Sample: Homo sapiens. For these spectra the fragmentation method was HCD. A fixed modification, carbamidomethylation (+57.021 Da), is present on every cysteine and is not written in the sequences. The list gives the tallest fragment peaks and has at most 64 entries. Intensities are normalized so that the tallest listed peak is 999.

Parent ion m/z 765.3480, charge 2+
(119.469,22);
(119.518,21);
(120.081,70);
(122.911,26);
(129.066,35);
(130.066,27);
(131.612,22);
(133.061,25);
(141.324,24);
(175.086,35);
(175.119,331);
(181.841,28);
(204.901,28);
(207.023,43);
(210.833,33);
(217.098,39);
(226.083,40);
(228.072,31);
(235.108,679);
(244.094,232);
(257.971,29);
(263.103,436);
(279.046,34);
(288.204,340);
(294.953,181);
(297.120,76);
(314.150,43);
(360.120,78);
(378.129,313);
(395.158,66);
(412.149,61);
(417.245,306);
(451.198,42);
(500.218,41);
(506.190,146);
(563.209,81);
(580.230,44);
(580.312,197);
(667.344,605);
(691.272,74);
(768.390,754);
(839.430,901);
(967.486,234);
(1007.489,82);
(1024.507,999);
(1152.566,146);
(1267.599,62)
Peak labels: 175.119 y1 +R | 288.204 y2 +I | 417.245 y3 +E | 580.312 y4 +Y | 667.344 y5 +S | 768.390 y6 +T | 839.430 y7 +A | 967.486 y8 +Q | 1024.507 y9 +G | 1152.566 y10 +Q | 1267.599 y11 +D | 263.103 b2 +DF | 378.129 b3 +D | 506.190 b4 +Q | 563.209 b5 +G | 691.272 b6 +Q | 1007.489 y9-NH3 | 360.120 b3-H2O | 235.108 a2 | 244.094 int. DQ | 120.081 imm(F)
Leading candidate: DFDQGQATSYEIR (99%)
Modified residues: none; Chemical formula: C65H96N18O25; Share of listed intensity explained: 87%; Protein: Calcium-activated chloride channel regulator 2 (CLCA2, Q9UQC9); Species: Homo sapiens